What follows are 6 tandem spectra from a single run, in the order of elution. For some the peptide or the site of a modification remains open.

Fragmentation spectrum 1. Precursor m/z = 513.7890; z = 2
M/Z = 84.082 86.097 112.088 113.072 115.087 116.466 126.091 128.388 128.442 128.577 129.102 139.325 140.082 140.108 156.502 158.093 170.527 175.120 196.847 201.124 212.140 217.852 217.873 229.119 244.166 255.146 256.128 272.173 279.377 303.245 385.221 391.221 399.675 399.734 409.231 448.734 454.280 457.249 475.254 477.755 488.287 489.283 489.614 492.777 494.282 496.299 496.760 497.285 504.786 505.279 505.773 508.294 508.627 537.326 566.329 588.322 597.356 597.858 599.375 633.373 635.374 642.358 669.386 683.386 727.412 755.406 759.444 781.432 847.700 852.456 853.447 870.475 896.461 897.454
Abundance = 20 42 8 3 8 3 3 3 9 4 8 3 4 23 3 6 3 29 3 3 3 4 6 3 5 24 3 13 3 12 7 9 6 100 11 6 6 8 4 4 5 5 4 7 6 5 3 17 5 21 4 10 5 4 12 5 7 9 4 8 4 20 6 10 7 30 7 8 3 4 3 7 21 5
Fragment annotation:
175.12,y1
272.17,y2
642.36,y5
399.73,y6(2+)
457.25,y7(2+)
229.12,b2
385.22,b3
755.41,b6
852.46,b7
158.09,y1-17
255.15,y2-17
781.43,y6-17
391.22,y6-17(2+)
896.46,y7-17
448.73,y7-17(2+)
201.12,a2
727.41,a6
504.79,p-18(2+)
505.28,p-17(2+)
86.10,immonium L/I
112.09,immonium R-17
Leading candidate: IDREGK(+56.03)PR
ID confidence: 0.90
Modified residues: propionylation on K6; Matched intensity: 53%; Measured neutral mass: 1025.563 Da

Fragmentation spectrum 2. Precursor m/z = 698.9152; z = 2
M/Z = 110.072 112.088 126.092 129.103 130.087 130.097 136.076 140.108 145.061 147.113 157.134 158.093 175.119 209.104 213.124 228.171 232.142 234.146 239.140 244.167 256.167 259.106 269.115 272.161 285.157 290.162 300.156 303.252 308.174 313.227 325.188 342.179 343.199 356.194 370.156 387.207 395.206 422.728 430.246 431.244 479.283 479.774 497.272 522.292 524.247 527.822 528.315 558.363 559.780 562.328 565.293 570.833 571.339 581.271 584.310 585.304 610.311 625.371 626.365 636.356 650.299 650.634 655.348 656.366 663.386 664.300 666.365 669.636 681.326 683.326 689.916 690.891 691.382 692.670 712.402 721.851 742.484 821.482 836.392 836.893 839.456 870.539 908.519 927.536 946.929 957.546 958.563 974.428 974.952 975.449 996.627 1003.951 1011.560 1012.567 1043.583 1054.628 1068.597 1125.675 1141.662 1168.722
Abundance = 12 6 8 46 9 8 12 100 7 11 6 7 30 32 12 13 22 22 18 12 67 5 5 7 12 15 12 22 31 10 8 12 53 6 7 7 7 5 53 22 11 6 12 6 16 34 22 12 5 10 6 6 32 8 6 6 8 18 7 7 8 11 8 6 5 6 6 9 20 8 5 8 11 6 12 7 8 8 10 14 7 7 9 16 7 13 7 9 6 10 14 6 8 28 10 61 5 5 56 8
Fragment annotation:
147.11,y1
234.15,y2
558.36,y5
742.48,y6
870.54,y7
1054.63,y9
527.82,y9(2+)
1141.66,y10
571.34,y10(2+)
256.17,b2
343.20,b3
655.35,b6
839.46,b7
129.10,y1-18
130.09,y1-17
562.33,y10-18(2+)
239.14,b2-17
325.19,b3-18
228.17,a2
689.92,p-18(2+)
497.27,int PSQK(+56.03)
528.32,int SQK(+56.03)K
625.37,int PSQK(+56.03)K
Leading candidate: AK(+56.03)SPSQK(+56.03)KPVSK
ID confidence: 0.90
Modified residues: propionylation on K2 and propionylation on K7; Matched intensity: 37%; Measured neutral mass: 1395.816 Da

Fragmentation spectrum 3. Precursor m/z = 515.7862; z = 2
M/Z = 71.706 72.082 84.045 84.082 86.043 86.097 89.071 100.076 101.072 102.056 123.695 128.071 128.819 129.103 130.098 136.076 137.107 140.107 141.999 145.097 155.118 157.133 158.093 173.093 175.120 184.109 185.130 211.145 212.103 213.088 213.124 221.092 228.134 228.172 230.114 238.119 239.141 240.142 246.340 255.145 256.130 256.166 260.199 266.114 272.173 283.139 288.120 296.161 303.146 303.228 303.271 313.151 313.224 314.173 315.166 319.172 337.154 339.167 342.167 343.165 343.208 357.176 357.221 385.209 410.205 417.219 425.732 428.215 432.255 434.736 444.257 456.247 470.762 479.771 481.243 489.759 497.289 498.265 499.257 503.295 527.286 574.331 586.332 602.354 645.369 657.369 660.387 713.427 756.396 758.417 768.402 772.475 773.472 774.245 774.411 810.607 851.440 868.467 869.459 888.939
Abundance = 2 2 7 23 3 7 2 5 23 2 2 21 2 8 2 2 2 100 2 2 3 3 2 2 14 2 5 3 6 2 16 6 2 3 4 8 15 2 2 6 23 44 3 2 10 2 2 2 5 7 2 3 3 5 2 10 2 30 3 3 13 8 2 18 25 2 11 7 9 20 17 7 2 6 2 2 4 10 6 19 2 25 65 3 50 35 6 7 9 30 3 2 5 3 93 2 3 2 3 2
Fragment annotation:
175.12,y1
319.17,y3
432.26,y4
503.30,y5
574.33,y6
645.37,y7
774.41,y8
479.77,y9(2+)
256.17,b2
385.21,b3
456.25,b4
527.29,b5
158.09,y1-17
756.40,y8-18
470.76,y9-18(2+)
239.14,b2-17
228.17,a2
84.05,immonium E-18
86.10,immonium L/I
102.06,immonium E
Leading candidate: AK(+56.03)EAAALGSR as its M+1 isotope
ID confidence: 0.90
Modified residues: propionylation on K2; Matched intensity: 33%; Measured neutral mass: 1029.558 Da (M+1 peak)

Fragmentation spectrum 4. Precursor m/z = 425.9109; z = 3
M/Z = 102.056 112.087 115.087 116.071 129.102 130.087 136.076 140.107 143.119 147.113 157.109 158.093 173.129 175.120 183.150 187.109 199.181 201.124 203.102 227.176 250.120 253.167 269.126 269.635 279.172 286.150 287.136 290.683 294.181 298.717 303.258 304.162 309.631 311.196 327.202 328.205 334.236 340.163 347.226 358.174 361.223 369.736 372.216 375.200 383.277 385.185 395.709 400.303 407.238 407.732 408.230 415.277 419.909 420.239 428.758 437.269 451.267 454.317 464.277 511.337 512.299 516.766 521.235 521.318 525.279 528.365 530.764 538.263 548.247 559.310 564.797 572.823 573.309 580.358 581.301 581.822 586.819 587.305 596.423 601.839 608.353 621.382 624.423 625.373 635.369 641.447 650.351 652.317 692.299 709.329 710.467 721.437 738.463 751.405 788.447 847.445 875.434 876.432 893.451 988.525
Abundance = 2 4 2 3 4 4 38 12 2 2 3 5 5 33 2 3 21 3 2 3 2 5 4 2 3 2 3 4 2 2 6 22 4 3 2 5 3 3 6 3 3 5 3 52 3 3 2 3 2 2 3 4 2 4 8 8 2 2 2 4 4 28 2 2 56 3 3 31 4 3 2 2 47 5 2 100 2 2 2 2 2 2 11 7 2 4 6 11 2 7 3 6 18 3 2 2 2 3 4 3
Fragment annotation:
175.12,y1
304.16,y2
375.20,y3
538.26,y4
269.64,y4(2+)
709.33,y6
893.45,y7
525.28,y8(2+)
581.82,y9(2+)
227.18,b2
383.28,b3
624.42,b5
738.46,b6
369.74,b6(2+)
451.27,b7(2+)
157.11,y1-18
158.09,y1-17
286.15,y2-18
287.14,y2-17
358.17,y3-17
521.24,y4-17
692.30,y6-17
875.43,y7-18
516.77,y8-17(2+)
573.31,y9-17(2+)
721.44,b6-17
361.22,b6-17(2+)
199.18,a2
596.42,a5
710.47,a6
419.91,p-18(3+)
420.24,p-17(3+)
454.32,int LRK(+56.03)
511.34,int LRK(+56.03)G
512.30,int RK(+56.03)GN
102.06,immonium E
112.09,immonium R-17
136.08,immonium Y
Leading candidate: LLRK(+56.03)GNYAER
ID confidence: 0.90
Modified residues: propionylation on K4; Matched intensity: 72%; Measured neutral mass: 1274.711 Da

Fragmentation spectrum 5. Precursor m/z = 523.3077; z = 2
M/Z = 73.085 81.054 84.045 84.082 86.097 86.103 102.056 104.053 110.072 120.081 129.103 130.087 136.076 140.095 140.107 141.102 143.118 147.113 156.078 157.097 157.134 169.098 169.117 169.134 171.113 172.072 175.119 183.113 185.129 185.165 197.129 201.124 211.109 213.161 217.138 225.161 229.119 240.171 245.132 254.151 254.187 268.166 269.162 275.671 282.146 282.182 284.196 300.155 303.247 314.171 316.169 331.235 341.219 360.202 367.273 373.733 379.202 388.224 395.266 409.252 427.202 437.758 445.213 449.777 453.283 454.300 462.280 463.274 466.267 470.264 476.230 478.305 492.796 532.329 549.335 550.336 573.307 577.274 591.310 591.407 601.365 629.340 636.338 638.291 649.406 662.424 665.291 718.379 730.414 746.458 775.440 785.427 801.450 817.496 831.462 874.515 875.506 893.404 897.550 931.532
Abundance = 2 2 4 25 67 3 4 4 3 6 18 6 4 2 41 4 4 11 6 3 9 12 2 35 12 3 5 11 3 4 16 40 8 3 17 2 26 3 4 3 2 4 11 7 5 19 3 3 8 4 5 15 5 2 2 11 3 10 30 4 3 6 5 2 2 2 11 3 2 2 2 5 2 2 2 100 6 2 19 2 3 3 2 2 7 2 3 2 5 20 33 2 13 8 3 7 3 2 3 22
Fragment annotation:
156.08,y1
269.16,y2
453.28,y3
550.34,y4
275.67,y4(2+)
649.41,y5
746.46,y6
373.73,y6(2+)
817.50,y7
409.25,y7(2+)
229.12,b2
300.16,b3
532.33,y4-18
211.11,b2-18
282.15,b3-18
379.20,b4-18
102.06,a1
201.12,a2
268.17,int VAP
395.27,int PK(+56.03)I
478.31,int PVPK(+56.03)
84.05,immonium E-18
86.10,immonium L/I
110.07,immonium H
Leading candidate: EVAPVPK(+56.03)IH
ID confidence: 0.90
Modified residues: propionylation on K7; Matched intensity: 41%; Measured neutral mass: 1044.601 Da

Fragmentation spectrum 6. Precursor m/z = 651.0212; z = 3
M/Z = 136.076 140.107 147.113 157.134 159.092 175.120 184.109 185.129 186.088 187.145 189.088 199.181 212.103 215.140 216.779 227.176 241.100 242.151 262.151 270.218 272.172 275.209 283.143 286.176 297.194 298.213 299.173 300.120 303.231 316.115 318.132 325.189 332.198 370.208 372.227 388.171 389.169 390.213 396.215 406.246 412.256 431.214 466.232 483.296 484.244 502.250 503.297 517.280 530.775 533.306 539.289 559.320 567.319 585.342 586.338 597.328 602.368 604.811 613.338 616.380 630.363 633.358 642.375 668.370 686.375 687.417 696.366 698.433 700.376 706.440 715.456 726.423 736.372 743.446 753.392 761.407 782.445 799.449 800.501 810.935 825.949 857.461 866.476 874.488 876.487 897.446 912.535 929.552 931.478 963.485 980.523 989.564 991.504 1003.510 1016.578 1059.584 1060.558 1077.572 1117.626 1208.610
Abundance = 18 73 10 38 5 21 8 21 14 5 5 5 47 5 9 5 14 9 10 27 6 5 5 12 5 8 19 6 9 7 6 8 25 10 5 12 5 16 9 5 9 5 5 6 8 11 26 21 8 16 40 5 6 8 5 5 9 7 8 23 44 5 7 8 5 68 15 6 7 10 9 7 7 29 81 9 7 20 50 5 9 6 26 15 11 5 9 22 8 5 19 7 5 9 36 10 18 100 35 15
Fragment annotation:
147.11,y1
275.21,y2
533.31,y5
696.37,y6
753.39,y7
866.48,y8
980.52,y9
1077.57,y10
539.29,y10(2+)
1208.61,y11
604.81,y11(2+)
332.20,b2
517.28,b4
630.36,b5
743.45,b6
372.23,b6(2+)
874.49,b7
736.37,y7-17
963.49,y9-17
530.78,y10-17(2+)
613.34,b5-17
726.42,b6-17
857.46,b7-17
602.37,a5
715.46,a6
299.17,int GQI
325.19,int PNI
370.21,int K(+56.03)GQ
412.26,int GQIL
483.30,int K(+56.03)GQI
136.08,immonium Y
Leading candidate: FK(+56.03)GQILMPNIGYGSNKK
ID confidence: 0.70
Measured neutral mass: 1950.042 Da

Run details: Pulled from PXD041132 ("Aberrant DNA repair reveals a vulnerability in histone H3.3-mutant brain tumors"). The sample was taken from Homo sapiens. Recorded for this sample: strain: U2OS; material: cells (histone gel bands from total extract). Enzyme: trypsin. Fragmentation was carried out by HCD, with Q Exactive HF as the instrument.